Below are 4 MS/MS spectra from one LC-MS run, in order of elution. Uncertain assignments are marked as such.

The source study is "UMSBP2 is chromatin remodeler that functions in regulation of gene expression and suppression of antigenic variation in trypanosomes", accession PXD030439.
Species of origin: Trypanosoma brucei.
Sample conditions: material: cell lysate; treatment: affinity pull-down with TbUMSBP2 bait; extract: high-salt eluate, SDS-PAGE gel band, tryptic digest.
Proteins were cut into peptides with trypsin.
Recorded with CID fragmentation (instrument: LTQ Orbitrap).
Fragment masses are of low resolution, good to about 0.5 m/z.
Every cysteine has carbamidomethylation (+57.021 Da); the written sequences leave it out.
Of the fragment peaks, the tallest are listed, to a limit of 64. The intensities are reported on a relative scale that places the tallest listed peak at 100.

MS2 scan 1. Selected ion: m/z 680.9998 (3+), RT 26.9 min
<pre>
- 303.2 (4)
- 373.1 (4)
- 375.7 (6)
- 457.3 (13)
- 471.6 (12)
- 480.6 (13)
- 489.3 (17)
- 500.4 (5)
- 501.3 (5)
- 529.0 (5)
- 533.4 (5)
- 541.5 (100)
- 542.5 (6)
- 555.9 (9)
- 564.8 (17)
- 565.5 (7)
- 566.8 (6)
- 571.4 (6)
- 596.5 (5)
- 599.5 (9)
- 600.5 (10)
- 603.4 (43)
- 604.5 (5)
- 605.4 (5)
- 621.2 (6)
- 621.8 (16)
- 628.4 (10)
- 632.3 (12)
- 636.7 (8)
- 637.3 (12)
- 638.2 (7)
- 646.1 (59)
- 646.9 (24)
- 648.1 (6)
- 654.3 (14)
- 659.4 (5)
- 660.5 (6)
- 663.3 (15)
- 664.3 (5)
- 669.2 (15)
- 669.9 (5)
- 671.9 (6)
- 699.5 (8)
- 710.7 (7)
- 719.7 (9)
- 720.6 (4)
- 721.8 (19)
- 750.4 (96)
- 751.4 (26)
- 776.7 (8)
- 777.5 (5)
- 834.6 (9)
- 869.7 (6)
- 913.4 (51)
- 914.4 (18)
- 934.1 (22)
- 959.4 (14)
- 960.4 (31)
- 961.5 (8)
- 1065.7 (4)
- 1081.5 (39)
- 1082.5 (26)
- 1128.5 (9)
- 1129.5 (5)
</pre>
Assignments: y2 at 303.2 | y4 at 489.3 | y5 at 603.4 | y6 at 750.4 | y6 2+ at 375.7 | y7 at 913.4 | y7 2+ at 457.3 | y9 at 1081.5 | y9 2+ at 541.5 | y10 2+ at 621.2 | y11 2+ at 671.9 | y12 2+ at 721.8 | b5 at 501.3 | b6 at 600.5 | b7 at 699.5 | b9 at 960.4 | b11 at 1128.5 | b11 2+ at 564.8 | b12 2+ at 646.1 | b13 2+ at 719.7 | b15 2+ at 834.6 | b17 2+ at 934.1 | b11-H2O 2+ at 555.9 | b12-H2O 2+ at 637.3 | y5 isotope at 604.5 | y6 isotope at 751.4 | y7 isotope at 914.4 | b9 isotope at 961.5 | y9 isotope at 1082.5 | b11 isotope at 1129.5
Leading candidate: KVSN(deam)AVVTCPAYFNDAQR, probable, 85%
Modifications: deamidation on N4
Share of listed intensity explained: 71%
Source protein: Heat shock 70 kDa protein, mitochondrial, putative (Tb06.4F7.750, Q585X3)
Protein positions: 159-176

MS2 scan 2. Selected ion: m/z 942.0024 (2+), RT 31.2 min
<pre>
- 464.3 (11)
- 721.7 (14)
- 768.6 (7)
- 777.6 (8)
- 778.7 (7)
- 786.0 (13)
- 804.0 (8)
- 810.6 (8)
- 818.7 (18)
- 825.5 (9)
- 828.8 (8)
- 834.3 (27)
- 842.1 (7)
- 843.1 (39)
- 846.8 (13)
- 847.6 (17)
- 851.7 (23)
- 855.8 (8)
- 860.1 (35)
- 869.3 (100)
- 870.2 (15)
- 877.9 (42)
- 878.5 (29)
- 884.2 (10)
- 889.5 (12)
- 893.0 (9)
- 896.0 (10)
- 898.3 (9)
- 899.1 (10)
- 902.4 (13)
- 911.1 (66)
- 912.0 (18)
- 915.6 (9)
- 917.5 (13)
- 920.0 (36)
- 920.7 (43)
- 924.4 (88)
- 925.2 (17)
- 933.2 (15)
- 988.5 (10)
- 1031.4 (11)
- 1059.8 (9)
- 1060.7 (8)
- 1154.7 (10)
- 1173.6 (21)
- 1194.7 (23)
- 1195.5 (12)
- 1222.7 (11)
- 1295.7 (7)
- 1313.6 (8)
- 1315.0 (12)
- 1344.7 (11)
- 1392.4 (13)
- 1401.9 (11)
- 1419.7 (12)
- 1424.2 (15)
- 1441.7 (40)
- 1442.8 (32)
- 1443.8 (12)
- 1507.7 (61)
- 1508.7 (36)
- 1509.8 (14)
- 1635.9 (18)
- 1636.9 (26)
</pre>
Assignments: -
Leading candidate: unidentified

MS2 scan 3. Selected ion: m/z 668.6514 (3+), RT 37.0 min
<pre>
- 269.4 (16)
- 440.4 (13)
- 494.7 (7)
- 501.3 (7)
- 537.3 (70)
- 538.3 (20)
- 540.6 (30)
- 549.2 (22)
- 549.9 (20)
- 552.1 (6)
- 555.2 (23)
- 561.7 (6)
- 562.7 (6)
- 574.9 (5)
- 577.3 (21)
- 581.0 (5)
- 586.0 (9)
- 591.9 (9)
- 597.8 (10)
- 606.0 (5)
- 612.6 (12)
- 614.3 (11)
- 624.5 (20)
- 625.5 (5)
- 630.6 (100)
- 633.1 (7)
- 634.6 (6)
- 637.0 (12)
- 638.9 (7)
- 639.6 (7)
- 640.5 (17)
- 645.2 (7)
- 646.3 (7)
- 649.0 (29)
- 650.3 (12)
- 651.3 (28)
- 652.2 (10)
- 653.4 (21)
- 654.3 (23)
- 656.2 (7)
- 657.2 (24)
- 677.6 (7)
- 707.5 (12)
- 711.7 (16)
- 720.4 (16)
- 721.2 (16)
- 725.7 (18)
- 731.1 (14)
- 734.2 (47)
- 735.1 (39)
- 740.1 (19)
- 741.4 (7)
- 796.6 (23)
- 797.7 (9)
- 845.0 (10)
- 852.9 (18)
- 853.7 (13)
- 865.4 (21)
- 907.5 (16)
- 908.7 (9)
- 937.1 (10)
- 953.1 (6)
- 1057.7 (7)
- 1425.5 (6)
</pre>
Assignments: y4 at 440.4 | y5 at 537.3 | y5 2+ at 269.4 | y6 at 650.3 | y7 at 707.5 | y9 at 907.5 | y14 2+ at 740.1 | y15 2+ at 796.6 | y16 2+ at 865.4 | y16 3+ at 577.3 | y17 3+ at 630.6 | b9 2+ at 549.2 | b10 2+ at 606.0 | b13 2+ at 734.2 | y14-H2O 2+ at 731.1 | b9-H2O 2+ at 540.6 | b11-H2O 2+ at 640.5 | y5 isotope at 538.3
Leading candidate: DCHLLGTFDLSGIPPAPR + a calcium ion in place of two protons (+37.947 Da) (site open), probable, 90%

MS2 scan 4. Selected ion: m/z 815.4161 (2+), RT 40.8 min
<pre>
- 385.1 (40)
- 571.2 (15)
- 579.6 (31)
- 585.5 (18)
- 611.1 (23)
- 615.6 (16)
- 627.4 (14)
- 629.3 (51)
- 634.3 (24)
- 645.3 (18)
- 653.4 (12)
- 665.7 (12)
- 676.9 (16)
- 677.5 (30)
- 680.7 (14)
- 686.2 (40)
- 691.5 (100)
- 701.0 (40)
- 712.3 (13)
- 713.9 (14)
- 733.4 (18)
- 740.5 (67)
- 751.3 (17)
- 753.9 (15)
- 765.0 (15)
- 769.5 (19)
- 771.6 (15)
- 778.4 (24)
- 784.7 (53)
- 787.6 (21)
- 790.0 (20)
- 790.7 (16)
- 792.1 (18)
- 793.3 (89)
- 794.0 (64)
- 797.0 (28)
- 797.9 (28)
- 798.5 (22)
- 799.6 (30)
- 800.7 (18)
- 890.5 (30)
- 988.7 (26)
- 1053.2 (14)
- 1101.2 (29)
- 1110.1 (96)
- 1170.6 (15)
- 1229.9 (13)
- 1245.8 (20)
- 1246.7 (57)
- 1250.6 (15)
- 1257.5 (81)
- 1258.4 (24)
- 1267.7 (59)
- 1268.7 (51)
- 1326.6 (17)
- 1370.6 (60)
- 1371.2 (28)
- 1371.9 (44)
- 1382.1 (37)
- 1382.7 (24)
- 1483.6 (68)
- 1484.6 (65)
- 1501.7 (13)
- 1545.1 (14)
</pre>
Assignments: y8 at 890.5 | y10 at 1170.6 | y11 at 1267.7 | y11 2+ at 634.3 | y12 2+ at 691.5 | y13 2+ at 765.0 | b5 at 611.1 | b6 at 740.5 | b11 at 1257.5 | b12 at 1370.6 | b13 at 1483.6 | y11-NH3 at 1250.6 | a6 at 712.3 | b11 isotope at 1258.4 | y11 isotope at 1268.7 | b13 isotope at 1484.6
Leading candidate: TFNPEEISSMVLLK plus a sodium ion in place of a proton (+21.982 Da), site not determined, probable, 90%
Source protein: Heat shock 70 kDa protein 4 (P11145)
Protein positions: 114-127